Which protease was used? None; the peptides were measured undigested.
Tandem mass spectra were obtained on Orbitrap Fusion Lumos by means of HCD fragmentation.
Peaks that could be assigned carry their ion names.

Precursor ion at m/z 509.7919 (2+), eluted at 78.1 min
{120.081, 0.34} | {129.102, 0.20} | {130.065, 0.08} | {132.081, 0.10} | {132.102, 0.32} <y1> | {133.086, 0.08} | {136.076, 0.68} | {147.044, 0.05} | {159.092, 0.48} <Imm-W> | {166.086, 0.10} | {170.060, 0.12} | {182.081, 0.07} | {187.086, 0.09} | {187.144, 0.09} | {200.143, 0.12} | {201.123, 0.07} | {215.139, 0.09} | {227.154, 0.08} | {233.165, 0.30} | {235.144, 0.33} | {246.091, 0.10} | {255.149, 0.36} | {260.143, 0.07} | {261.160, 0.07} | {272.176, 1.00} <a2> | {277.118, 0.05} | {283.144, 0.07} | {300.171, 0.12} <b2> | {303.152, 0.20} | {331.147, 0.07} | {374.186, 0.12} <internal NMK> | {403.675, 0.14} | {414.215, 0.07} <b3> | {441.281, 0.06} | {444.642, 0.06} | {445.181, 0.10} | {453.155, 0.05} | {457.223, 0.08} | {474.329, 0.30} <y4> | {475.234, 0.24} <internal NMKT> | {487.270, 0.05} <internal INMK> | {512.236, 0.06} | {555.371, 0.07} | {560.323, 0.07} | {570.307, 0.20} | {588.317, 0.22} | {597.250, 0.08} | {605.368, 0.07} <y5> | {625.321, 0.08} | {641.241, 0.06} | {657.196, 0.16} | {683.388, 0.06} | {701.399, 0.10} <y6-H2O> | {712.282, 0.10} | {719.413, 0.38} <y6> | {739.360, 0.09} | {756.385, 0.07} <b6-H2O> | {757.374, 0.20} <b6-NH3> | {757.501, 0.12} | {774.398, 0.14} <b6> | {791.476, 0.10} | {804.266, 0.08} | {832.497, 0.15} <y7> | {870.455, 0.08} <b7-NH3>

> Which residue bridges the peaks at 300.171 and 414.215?
The gap comes to 114.044. The residue that fits is asparagine (N), residue mass 114.043.

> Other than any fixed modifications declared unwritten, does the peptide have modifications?
No, there is none to report.

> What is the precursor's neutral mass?
It is 1017.569 Da, since (m/z − 1.00728) × 2 gives that value.

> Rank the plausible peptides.
WINMKTIL (prob. 99%)

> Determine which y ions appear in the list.
y1, y4, y5, y6 and y7.

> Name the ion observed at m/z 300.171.
m/z 300.171 is identified as b2, representing the first 2 residues (WI), charge 1+.

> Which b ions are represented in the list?
b2, b3 and b6.